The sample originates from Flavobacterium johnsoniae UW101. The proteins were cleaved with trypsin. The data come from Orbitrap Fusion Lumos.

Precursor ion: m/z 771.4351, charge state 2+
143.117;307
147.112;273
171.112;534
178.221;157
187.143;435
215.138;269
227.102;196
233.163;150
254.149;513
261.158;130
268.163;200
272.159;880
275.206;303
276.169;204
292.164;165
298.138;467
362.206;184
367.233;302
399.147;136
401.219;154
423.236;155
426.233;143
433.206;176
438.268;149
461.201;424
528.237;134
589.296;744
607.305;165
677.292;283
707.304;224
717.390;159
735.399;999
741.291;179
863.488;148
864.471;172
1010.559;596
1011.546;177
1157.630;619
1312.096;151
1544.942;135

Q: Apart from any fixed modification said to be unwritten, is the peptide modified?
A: The answer is no.

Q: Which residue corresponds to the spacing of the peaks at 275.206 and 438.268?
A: Delta = 163.062; match: tyrosine (Y) (residue mass 163.063).

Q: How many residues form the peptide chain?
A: A total of 13 residues.

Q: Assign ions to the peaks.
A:
m/z 147.112: y1
m/z 275.206: y2
m/z 438.268: y3
m/z 735.399: y6
m/z 863.488: y7
m/z 1010.559: y8
m/z 1157.630: y9
m/z 171.112: b2
m/z 272.159: b3
m/z 717.390: y6-H2O
m/z 254.149: b3-H2O
m/z 367.233: b4-H2O
m/z 143.117: a2
m/z 187.143: int TL-CO
m/z 215.138: int TL
m/z 227.102: int PE
m/z 233.163: int LF-CO
m/z 261.158: int LF
m/z 276.169: int FK
m/z 292.164: int YK
m/z 298.138: int PEA
m/z 362.206: int TLF
m/z 423.236: int FFK
m/z 426.233: int KPEA
m/z 461.201: int PEAY
m/z 589.296: int PEAYK

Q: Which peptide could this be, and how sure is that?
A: VATLFFKPEAYKK, 99%

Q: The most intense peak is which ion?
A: The ion at m/z 735.399 is y6, corresponding to the last 6 residues (PEAYKK), charge 1+.

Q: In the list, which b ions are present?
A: b2 and b3.

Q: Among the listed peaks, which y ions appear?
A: y1, y2, y3, y6, y7, y8 and y9.